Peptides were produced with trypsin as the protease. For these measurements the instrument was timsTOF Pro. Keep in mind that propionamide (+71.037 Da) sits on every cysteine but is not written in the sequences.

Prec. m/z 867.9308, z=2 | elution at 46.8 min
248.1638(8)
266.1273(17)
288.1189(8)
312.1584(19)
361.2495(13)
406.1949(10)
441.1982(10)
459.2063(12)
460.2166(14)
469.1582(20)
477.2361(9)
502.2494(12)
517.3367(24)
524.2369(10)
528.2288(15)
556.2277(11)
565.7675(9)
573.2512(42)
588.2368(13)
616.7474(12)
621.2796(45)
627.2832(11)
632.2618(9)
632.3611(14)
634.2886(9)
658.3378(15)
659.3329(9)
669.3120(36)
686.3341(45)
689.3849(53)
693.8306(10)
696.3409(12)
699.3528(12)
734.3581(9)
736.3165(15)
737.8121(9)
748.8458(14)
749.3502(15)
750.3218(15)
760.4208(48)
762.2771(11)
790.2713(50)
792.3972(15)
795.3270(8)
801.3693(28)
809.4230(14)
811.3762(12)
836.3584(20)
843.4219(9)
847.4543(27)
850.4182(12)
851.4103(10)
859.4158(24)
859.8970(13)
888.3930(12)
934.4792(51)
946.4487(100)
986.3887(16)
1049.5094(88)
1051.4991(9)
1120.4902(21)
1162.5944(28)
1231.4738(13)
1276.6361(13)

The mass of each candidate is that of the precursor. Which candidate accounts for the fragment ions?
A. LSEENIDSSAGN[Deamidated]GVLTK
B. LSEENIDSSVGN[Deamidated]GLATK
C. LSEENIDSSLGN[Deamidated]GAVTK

The peptide is LSEENIDSSAGN[Deamidated]GVLTK (A).

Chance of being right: 99%
Assignments:
- y2, 248.1638
- b3-H2O, 312.1584
- y3, 361.2495
- b4-H2O, 441.1982
- b4, 459.2063
- y5, 517.3367
- b5-NH3, 556.2277
- b5, 573.2512
- y6, 632.3611
- a6, 658.3378
- b6-NH3, 669.3120
- b6, 686.3341
- y7, 689.3849
- y8, 760.4208
- b7, 801.3693
- y16++, 811.3762
- y9, 847.4543
- precursor-NH3++, 859.4158
- b8, 888.3930
- y10, 934.4792
- y11, 1049.5094
- y12, 1162.5944
- y13, 1276.6361